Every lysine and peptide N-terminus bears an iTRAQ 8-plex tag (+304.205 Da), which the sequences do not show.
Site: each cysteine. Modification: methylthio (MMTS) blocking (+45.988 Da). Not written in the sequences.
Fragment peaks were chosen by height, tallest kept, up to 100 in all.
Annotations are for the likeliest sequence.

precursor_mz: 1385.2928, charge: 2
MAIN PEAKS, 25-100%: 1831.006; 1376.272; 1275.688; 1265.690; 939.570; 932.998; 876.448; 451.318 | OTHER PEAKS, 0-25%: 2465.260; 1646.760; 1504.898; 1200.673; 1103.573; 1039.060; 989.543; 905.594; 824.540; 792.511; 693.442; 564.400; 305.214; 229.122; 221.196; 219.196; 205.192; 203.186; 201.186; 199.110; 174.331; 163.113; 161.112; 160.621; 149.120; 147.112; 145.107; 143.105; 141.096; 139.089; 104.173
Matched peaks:
* 451.318 = y1 +K
* 564.400 = y2 +L
* 693.442 = y3 +E
* 792.511 = y4 +V
* 905.594 = y5 +L
* 1504.898 = y11
* 1831.006 = y14 +PND
* 824.540 = b2 +SK
* 939.570 = b3 +D
* 1265.690 = b6 +PND
* 876.448 = b11++
* 932.998 = b12++ +L
* 989.543 = b13++ +L
* 1039.060 = b14++ +V
* 1376.272 = p-H2O++
* 305.214 = whole tag
Candidate: SKDPNDGTEQALLVELK
P(correct): 99%
Theoretical neutral mass: 2768.5688 Da | Precursor mass error: +0.8 ppm | Residues whose order the peaks leave open: S1-K2, P4-D6, G7-A11

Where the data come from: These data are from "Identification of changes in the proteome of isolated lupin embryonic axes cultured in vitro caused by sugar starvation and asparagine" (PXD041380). The study covers Lupinus albus and Lupinus mutabilis. Conditions of this sample: material: embryonic axes; time: 96 h in vitro culture; medium: Heller medium. Protease used: trypsin. The mass spectrometer was Q Exactive.